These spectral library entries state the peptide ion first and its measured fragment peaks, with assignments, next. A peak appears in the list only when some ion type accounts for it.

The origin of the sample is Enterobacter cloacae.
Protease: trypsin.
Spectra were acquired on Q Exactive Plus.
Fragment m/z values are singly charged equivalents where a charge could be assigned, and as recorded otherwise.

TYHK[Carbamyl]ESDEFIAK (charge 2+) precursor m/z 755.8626
110.072 770 <imm(H)>;
120.082 364 <imm(F)>;
129.103 514 <y1-H2O>;
130.087 244 <y1-NH3>;
136.076 357 <imm(Y)>;
147.113 416 <y1>;
200.140 81 <y2-H2O>;
218.151 911 <y2>;
237.124 306 <a2>;
261.161 53 <internal FI>;
309.168 79 <internal HK[Carbamyl]>;
331.236 134 <y3>;
384.166 66 <b3-H2O>;
402.178 702 <b3>;
478.303 123 <y4>;
479.178 66 <internal SDEF>;
517.215 58 <b8^2>;
607.348 133 <y5>;
809.398 129 <y7>;
938.444 999 <y8>;
1033.411 362 <b8>;
1092.509 201 <y9-NH3>;
1180.490 64 <b9>;
1229.584 688 <y10-NH3>;
1246.612 930 <y10>
Match probability: 0.85

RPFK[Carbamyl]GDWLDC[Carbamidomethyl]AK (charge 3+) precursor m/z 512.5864
120.081 999 <imm(F)>;
129.103 219 <y1-H2O>;
130.087 89 <y1-NH3>;
147.113 173 <y1>;
159.092 617 <imm(W)>;
218.151 141 <y2>;
254.162 156 <b2>;
378.181 266 <y3>;
401.232 100 <b3>;
493.208 917 <y4>;
606.293 750 <y5>;
612.328 102 <b5-NH3>;
727.354 671 <b6-NH3>;
744.381 439 <b6>;
775.347 140 <y6-NH3>;
792.372 217 <y6>;
913.428 177 <b7-NH3>;
930.459 82 <b7>;
964.420 76 <y8>
Match probability: 0.90